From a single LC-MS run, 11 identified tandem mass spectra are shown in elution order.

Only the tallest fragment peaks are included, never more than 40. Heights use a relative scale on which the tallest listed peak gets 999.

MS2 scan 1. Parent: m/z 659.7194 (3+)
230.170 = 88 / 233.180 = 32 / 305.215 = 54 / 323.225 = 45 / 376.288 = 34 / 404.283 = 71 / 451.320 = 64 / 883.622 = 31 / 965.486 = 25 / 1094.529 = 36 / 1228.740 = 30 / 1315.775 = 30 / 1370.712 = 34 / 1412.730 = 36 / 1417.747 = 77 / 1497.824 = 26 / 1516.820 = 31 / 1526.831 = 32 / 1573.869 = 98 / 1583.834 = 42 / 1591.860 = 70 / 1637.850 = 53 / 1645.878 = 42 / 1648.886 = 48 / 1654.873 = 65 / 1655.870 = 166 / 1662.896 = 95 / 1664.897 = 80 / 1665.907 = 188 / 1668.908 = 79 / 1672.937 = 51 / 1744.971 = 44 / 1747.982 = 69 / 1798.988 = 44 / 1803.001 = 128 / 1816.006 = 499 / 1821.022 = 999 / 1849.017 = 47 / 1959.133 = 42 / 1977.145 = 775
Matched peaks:
451.320 → y1 +K[TMTpro]
883.622 → y2 +K[TMTpro]
1228.740 → y5 +SEE
1315.775 → y6 +S
1573.869 → y9 +GSN
404.283 → b1 +[TMTpro]-V
965.486 → b7
1094.529 → b8 +E
1526.831 → b9 +K[TMTpro]
376.288 → a1
1977.145 → p
305.215 → intact tag
Candidates:
1) [TMTpro]-VGSNSSEEK[TMTpro]K[TMTpro] [90%]
PTMs: a TMTpro tag on the N-terminus, a TMTpro tag on K9 and a TMTpro tag on K10; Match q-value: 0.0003; Organism: Rattus norvegicus

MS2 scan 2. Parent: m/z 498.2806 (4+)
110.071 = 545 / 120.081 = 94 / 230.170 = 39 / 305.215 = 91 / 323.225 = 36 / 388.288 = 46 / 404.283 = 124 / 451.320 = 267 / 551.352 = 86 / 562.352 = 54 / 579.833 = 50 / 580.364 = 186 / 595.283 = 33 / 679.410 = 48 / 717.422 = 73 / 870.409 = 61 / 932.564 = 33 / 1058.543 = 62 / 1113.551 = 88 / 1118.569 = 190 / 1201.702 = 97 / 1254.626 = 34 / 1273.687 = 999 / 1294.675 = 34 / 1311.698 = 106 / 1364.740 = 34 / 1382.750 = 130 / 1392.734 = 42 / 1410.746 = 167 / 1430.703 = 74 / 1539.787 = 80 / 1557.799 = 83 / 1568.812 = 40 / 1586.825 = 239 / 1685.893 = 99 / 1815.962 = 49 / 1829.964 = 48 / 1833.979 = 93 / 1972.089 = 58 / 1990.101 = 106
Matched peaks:
451.320 → y1 +K[TMTpro]
580.364 → y2 +E
717.422 → y3 +H
1058.543 → y6 +PED
1311.698 → y8 +PR
1586.825 → y10 +FQ
404.283 → b1 +[TMTpro]-V
551.352 → b2 +F
679.410 → b3 +Q
932.564 → b5 +PR
579.833 → b7++ +PE
1273.687 → b8 +D
1410.746 → b9 +H
1539.787 → b10 +E
562.352 → y2-H2O
1294.675 → y8-NH3
1568.812 → y10-H2O
1392.734 → b9-H2O
1382.750 → a9
1990.101 → p
595.283 → internal PRPED
110.071 → H immonium
120.081 → F immonium
305.215 → intact tag
Candidates:
1) [TMTpro]-VFQPRPEDHEK[TMTpro] [99%]
PTMs: a TMTpro tag on the N-terminus and a TMTpro tag on K11; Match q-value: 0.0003; Organism: Rattus norvegicus

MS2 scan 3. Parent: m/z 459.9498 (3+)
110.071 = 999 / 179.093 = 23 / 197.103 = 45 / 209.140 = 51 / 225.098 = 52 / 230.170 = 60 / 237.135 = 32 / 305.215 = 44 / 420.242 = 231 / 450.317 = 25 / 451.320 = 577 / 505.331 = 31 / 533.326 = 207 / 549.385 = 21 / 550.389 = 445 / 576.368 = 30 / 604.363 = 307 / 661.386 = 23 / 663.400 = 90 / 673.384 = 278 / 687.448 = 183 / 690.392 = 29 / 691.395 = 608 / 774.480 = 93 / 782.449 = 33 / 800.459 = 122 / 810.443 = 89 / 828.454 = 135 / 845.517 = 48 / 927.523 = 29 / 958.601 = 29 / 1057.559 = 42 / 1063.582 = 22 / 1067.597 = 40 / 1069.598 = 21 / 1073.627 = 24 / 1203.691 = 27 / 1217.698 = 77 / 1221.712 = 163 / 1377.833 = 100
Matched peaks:
451.320 → y1 +K[TMTpro]
550.389 → y2 +V
687.448 → y3 +H
774.480 → y4 +S
845.517 → y5 +A
958.601 → y6 +I
420.242 → b1 +[TMTpro]-D
533.326 → b2 +I
604.363 → b3 +A
691.395 → b4 +S
828.454 → b5 +H
927.523 → b6 +V
673.384 → b4-H2O
810.443 → b5-H2O
505.331 → a2
576.368 → a3
663.400 → a4
800.459 → a5
1377.833 → p
197.103 → internal SH-CO
209.140 → internal HV-CO
225.098 → internal SH
237.135 → internal HV
110.071 → H immonium
305.215 → intact tag
Candidates:
1) [TMTpro]-DIASHVK[TMTpro] [99%]
PTMs: a TMTpro tag on the N-terminus and a TMTpro tag on K7; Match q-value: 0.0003

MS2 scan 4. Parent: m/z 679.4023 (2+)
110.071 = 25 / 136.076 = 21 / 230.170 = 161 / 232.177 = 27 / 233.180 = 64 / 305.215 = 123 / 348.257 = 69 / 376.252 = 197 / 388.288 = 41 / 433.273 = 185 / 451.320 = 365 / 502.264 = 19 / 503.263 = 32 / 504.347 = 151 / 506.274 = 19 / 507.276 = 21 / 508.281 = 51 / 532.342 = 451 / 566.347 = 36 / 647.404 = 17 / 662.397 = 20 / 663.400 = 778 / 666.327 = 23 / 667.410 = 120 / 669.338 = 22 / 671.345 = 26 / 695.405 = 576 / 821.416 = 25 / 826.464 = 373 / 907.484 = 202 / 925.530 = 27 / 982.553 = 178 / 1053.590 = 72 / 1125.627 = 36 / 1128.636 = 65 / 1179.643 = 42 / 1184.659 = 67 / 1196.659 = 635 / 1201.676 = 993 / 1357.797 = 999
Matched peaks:
451.320 → y1 +K[TMTpro]
566.347 → y2 +D
663.400 → y3 +P
826.464 → y4 +Y
925.530 → y5 +V
982.553 → y6 +G
376.252 → b1 +[TMTpro]-A
433.273 → b2 +G
532.342 → b3 +V
695.405 → b4 +Y
907.484 → b6 +PD
348.257 → a1
504.347 → a3
667.410 → a4
1357.797 → p
136.076 → Y immonium
305.215 → intact tag
Candidates:
1) [TMTpro]-AGVYPDK[TMTpro] [99%]
PTMs: a TMTpro tag on the N-terminus and a TMTpro tag on K7; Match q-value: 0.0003; Organism: Rattus norvegicus

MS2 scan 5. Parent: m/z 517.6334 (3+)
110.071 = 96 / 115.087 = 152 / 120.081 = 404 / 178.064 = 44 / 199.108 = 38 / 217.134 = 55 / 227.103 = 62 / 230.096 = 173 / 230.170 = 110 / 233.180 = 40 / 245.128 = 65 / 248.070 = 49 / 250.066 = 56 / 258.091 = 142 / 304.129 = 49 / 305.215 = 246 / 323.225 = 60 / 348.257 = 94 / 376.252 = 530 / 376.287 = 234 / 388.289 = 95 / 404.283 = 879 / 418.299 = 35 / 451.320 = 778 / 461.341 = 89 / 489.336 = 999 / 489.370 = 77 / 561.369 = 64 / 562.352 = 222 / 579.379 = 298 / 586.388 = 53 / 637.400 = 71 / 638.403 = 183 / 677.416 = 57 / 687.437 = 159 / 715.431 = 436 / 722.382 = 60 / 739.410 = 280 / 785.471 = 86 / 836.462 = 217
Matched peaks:
451.320 → y1 +K[TMTpro]
579.379 → y2 +Q
739.410 → y3 +C[Carbamidomethyl]
836.462 → y4 +P
376.252 → b1 +[TMTpro]-A
489.336 → b2 +L
586.388 → b3 +P
715.431 → b4 +E
561.369 → y2-H2O
562.352 → y2-NH3
722.382 → y3-NH3
348.257 → a1
461.341 → a2
687.437 → a4
199.108 → internal PE-CO
227.103 → internal PE
230.096 → internal PC[Carbamidomethyl]-CO
258.091 → internal PC[Carbamidomethyl]
305.215 → intact tag
Candidates:
1) [TMTpro]-ALPEPC[Carbamidomethyl]QK[TMTpro] [99%]
PTMs: a TMTpro tag on the N-terminus, carbamidomethylation on C6 and a TMTpro tag on K8; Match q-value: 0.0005; Organism: Rattus norvegicus

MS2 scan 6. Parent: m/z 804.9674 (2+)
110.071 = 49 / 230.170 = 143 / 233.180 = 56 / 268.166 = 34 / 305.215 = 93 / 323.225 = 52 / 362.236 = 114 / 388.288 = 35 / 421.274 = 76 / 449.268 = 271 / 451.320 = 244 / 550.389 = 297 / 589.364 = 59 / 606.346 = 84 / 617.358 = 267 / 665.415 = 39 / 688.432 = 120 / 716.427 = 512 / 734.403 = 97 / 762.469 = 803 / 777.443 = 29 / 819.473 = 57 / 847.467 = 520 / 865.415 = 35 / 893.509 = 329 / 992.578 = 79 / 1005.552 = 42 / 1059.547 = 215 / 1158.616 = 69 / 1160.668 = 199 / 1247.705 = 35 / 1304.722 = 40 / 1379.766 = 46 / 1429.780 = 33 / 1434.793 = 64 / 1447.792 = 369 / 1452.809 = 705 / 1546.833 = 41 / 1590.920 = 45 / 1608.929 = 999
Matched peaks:
451.320 → y1 +K[TMTpro]
550.389 → y2 +V
665.415 → y3 +D
762.469 → y4 +P
893.509 → y5 +M
992.578 → y6 +V
1160.668 → y8 +PA
1247.705 → y9 +S
362.236 → b1 +[TMTpro]-G
449.268 → b2 +S
617.358 → b4 +PA
716.427 → b5 +V
847.467 → b6 +M
1059.547 → b8 +PD
1158.616 → b9 +V
421.274 → a2
589.364 → a4
688.432 → a5
819.473 → a6
1608.929 → p
268.166 → internal PAV
305.215 → intact tag
Candidates:
1) [TMTpro]-GSPAVMPDVK[TMTpro] [99%]
PTMs: a TMTpro tag on the N-terminus and a TMTpro tag on K10; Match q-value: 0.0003; Organism: Rattus norvegicus

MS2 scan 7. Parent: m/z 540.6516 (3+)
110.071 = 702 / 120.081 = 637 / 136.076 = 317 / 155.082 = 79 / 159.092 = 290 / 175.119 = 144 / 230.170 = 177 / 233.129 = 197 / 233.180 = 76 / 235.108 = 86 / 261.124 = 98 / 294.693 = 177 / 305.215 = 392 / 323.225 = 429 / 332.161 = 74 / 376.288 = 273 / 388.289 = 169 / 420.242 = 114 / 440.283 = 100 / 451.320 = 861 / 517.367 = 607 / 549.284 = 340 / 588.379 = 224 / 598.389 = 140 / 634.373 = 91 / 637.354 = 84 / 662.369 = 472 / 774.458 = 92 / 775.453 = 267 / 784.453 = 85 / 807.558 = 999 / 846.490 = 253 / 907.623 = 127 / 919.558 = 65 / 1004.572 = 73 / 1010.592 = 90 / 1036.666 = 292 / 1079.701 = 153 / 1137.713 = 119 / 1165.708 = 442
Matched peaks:
451.320 → y1 +K[TMTpro]
588.379 → y2 +H
294.693 → y2++
774.458 → y3 +W
420.242 → b1 +[TMTpro]-D
549.284 → b2 +E
662.369 → b3 +I
775.453 → b4 +I
846.490 → b5 +A
634.373 → a3
110.071 → H immonium
159.092 → W immonium
305.215 → intact tag
Candidates:
1) [TMTpro]-DEIIAWHK[TMTpro] [99%]
PTMs: a TMTpro tag on the N-terminus and a TMTpro tag on K8; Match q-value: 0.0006

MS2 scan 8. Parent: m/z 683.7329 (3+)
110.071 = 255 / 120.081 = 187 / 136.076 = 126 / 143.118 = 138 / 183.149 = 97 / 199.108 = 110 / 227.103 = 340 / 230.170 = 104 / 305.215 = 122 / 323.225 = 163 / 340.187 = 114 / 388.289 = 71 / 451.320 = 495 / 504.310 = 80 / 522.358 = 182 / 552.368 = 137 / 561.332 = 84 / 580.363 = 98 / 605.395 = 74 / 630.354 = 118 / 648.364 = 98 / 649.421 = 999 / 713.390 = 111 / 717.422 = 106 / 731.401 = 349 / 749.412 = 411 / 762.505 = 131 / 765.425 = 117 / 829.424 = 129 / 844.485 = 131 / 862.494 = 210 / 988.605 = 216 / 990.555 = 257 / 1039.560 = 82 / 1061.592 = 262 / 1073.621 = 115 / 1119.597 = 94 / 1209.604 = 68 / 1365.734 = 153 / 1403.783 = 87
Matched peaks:
451.320 → y1 +K[TMTpro]
552.368 → y2 +T
649.421 → y3 +P
762.505 → y4 +L
988.605 → y6 +PE
844.485 → y14++
504.310 → b3 +[TMTpro]-GAA
561.332 → b4 +G
648.364 → b5 +S
749.412 → b6 +T
862.494 → b7 +L
990.555 → b8 +Q
1061.592 → b9 +A
630.354 → b5-H2O
731.401 → b6-H2O
199.108 → internal PT
227.103 → internal PE
340.187 → internal PEL
305.215 → intact tag
Candidates:
1) [TMTpro]-GAAGSTLQAPELPTK[TMTpro] [99%]
PTMs: a TMTpro tag on the N-terminus and a TMTpro tag on K15; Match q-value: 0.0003

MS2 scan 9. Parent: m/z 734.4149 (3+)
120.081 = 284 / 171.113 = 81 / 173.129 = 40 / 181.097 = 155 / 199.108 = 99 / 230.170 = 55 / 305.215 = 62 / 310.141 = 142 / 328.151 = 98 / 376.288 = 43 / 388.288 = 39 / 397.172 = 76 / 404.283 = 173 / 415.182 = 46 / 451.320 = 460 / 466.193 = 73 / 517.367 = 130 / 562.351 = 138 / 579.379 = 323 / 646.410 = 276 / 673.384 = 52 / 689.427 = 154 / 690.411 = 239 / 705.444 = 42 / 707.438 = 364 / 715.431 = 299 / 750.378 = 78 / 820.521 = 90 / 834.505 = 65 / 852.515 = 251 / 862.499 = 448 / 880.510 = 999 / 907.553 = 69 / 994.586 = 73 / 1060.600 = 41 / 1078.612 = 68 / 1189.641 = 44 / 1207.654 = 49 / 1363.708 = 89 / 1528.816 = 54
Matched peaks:
451.320 → y1 +K[TMTpro]
579.379 → y2 +Q
707.438 → y3 +Q
820.521 → y4 +I
907.553 → y5 +S
994.586 → y6 +S
404.283 → b1 +[TMTpro]-V
517.367 → b2 +L
646.410 → b3 +E
880.510 → b5 +SF
1078.612 → b7 +PT
1207.654 → b8 +E
562.351 → y2-NH3
689.427 → y3-H2O
690.411 → y3-NH3
715.431 → b4-H2O
862.499 → b5-H2O
1060.600 → b7-H2O
1189.641 → b8-H2O
1363.708 → b10-H2O
376.288 → a1
852.515 → a5
171.113 → internal PT-CO
181.097 → internal PT-H2O
199.108 → internal PT
310.141 → internal PTE-H2O
328.151 → internal PTE
415.182 → internal PTES
120.081 → F immonium
305.215 → intact tag
Candidates:
1) [TMTpro]-VLESFPTESSIQQK[TMTpro] [99%]
PTMs: a TMTpro tag on the N-terminus and a TMTpro tag on K14; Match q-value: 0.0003; Organism: Rattus norvegicus

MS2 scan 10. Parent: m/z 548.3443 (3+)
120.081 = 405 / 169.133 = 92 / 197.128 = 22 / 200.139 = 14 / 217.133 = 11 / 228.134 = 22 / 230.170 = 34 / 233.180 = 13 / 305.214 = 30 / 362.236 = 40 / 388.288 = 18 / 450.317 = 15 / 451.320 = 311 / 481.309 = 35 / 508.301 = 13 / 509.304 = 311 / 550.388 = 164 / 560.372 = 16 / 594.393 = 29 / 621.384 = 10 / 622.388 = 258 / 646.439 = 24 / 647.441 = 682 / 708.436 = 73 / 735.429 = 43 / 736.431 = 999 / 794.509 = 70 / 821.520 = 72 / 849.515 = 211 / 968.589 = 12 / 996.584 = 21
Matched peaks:
451.320 → y1 +K[TMTpro]
550.388 → y2 +V
647.441 → y3 +P
794.509 → y4 +F
362.236 → b1 +[TMTpro]-G
509.304 → b2 +F
622.388 → b3 +I
736.431 → b4 +N
849.515 → b5 +I
996.584 → b6 +F
481.309 → a2
594.393 → a3
708.436 → a4
821.520 → a5
968.589 → a6
169.133 → internal PV-CO
197.128 → internal PV
200.139 → internal IN-CO
228.134 → internal IN
120.081 → F immonium
305.214 → intact tag
Candidates:
1) [TMTpro]-GFINIFPVK[TMTpro] [99%]
PTMs: a TMTpro tag on the N-terminus and a TMTpro tag on K9; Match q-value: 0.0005; Organism: Rattus norvegicus

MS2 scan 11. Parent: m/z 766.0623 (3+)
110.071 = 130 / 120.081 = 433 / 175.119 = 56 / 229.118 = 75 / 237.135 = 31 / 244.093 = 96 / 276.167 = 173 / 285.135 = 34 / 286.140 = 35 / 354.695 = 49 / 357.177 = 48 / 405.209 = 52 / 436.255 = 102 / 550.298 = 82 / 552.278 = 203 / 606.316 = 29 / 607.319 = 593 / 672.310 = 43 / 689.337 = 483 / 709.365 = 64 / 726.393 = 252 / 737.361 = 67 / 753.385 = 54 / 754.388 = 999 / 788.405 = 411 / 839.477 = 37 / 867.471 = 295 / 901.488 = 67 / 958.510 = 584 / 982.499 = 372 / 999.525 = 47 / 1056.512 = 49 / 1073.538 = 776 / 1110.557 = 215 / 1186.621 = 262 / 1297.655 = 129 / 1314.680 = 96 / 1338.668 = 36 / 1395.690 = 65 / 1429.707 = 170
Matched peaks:
175.119 → y1 +R
276.167 → y2 +T
405.209 → y3 +E
552.278 → y4 +F
689.337 → y5 +H
788.405 → y6 +V
901.488 → y7 +I
958.510 → y8 +G
1073.538 → y9 +D
1186.621 → y10 +I
1314.680 → y11 +Q
1429.707 → y12 +D
436.255 → b1 +[TMTpro]-M
550.298 → b2 +N
607.319 → b3 +G
754.388 → b4 +F
867.471 → b5 +I
982.499 → b6 +D
1110.557 → b7 +Q
1338.668 → b9 +ID
1395.690 → b10 +G
672.310 → y5-NH3
1056.512 → y9-NH3
1297.655 → y11-NH3
737.361 → b4-NH3
726.393 → a4
839.477 → a5
229.118 → internal ID
237.135 → internal VH
244.093 → internal DQ
285.135 → internal HF
286.140 → internal IDG
357.177 → internal IDQ
110.071 → H immonium
120.081 → F immonium
Candidates:
1) [TMTpro]-MNGFIDQIDGIVHFETR [99%]
PTMs: a TMTpro tag on the N-terminus; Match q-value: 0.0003; Organism: Rattus norvegicus

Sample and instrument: The biological material was derived from Rattus norvegicus. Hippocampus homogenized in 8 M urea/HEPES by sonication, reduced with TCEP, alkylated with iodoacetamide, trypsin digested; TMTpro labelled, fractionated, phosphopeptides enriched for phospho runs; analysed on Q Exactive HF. Sample conditions: material: hippocampus; time: young adult (8 weeks old at start); tmt mix: ethanol gavage and water gavage rats; fraction: 4. Digested with trypsin. The mass spectrometer was Q Exactive HF.